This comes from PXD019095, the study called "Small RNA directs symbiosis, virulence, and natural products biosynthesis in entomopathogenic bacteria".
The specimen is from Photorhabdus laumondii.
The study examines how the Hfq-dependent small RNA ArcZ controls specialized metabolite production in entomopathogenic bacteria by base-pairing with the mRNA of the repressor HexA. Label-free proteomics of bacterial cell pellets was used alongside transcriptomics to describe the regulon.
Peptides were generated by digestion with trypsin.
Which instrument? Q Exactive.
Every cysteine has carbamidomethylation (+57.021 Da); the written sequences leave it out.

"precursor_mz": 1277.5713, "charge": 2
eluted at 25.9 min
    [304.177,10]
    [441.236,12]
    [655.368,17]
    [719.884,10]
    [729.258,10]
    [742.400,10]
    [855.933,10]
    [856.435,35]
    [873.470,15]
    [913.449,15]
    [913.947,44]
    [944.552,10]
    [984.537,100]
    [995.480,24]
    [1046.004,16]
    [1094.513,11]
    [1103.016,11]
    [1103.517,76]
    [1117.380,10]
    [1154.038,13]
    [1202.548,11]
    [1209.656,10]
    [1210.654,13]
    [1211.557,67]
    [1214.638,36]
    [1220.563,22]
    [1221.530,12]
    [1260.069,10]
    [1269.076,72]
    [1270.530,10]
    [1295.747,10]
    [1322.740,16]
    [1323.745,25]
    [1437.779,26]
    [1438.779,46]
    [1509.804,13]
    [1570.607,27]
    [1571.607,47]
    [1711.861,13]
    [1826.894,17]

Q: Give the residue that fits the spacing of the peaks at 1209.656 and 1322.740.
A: The residue matching the gap of 113.084 is leucine or isoleucine (L/I), residue mass 113.084.

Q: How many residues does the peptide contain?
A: Length: 23 residues.

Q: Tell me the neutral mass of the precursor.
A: In daltons, 2553.128, from (m/z − 1.00728) × 2.

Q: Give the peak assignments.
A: [(984.537, "b9"), (1571.607, "y14 isotope"), (856.435, "b8"), (1570.607, "y14"), (1323.745, "b12 isotope"), (655.368, "b5"), (1322.740, "b12"), (913.449, "b17++"), (1210.654, "b11 isotope"), (441.236, "b3"), (1103.016, "b20++"), (1202.548, "b22-NH3++"), (1094.513, "b20-NH3++"), (855.933, "b16++"), (304.177, "b2"), (1117.380, "y10"), (729.258, "y6"), (1209.656, "b11"), (742.400, "b6")]

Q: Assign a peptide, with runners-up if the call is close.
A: RFHTLSGGKPQIDASDDYTDTDD
Certainty: firm

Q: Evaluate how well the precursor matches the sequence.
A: The error is +1.0 ppm relative to the theoretical m/z of 1277.5701.

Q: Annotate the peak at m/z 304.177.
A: The peak at m/z 304.177 comes from b2, that is, the first 2 residues (RF), charge 1+.